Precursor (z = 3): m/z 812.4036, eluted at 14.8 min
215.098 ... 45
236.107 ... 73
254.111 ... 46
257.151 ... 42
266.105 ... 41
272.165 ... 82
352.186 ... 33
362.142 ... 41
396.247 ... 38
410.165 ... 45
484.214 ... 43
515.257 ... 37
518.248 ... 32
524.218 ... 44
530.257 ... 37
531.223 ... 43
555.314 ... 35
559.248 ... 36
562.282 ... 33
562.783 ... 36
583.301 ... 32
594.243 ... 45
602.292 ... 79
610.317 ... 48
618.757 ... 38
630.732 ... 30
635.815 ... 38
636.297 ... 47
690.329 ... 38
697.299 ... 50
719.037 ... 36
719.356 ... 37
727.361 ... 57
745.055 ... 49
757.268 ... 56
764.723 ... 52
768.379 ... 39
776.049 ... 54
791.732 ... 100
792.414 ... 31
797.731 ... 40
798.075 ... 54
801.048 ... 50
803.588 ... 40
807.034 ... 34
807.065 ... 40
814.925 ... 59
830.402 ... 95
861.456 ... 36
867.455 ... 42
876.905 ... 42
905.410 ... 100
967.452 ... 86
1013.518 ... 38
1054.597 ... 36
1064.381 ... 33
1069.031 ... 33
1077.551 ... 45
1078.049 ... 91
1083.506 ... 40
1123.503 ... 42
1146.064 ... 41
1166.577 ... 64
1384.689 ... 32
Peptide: SH(cam)QNSIQSLLFGVHLDSNEPR - low, 45%; else (cam)-SHQNSIQSLLFGVHLDSNEPR - low, 40%
Neutral mass: 2434.189 Da
Annotated peaks, taking the likeliest candidate: y(4) (515.257); b(9)-NH3++ (518.248); b(4) (524.218); y(10)++ (562.282); y(10)++ isotope (562.783); b(10)++ (583.301); y(5) (602.292); y(11)++ (635.815); y(14)++ (792.414); y(7) (830.402); y(8) (967.452); y(18)++ (1013.518); y(19)-NH3++ (1069.031); y(19)++ (1077.551); y(19)++ isotope (1078.049)

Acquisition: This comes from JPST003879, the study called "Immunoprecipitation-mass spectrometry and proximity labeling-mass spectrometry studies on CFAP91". The sample was obtained from Mus musculus. Protease: trypsin.